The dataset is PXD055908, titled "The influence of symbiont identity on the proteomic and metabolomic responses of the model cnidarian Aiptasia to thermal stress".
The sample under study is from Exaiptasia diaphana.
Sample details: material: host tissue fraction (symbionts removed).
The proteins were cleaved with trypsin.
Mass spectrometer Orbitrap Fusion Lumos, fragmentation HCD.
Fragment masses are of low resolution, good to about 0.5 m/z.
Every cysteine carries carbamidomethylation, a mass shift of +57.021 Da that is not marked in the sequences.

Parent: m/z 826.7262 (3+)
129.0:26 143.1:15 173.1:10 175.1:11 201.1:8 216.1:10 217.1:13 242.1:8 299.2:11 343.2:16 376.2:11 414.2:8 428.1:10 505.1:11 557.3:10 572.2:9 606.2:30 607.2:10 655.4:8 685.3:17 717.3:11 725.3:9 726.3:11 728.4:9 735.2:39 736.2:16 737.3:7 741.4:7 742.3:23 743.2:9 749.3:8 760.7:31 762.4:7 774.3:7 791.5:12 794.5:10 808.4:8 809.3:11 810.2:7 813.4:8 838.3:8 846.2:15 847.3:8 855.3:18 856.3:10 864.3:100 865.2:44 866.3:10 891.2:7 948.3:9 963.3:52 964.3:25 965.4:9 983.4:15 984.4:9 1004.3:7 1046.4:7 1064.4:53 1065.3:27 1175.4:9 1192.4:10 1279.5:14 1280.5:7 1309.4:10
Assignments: a2 143.1, y1 175.1, b3 299.2, y3 376.2, b4 428.1, y4 505.1, b5 557.3, y5 606.2, y5 M+1 607.2, y6-H2O 717.3, b7-NH3 725.3, y6 735.2, y6 M+1 736.2, b7 742.3, b7 M+1 743.2, b14-H2O++ 749.3, b8-NH3 838.3, y7-H2O 846.2, b8 855.3, b8 M+1 856.3, y7 864.3, y7 M+1 865.2, y8 963.3, y8 M+1 964.3, b9 983.4, b9 M+1 984.4, y9-H2O 1046.4, y9 1064.4, y9 M+1 1065.3, y10-NH3 1175.4, y10 1192.4, y11 1279.5, y11 M+1 1280.5
First choice: GIKEENALQSESQTVEETENSR
Reliability: high
Modifications: none
Molecular formula: C99H164N30O44
Precursor mass error: +2.0 ppm
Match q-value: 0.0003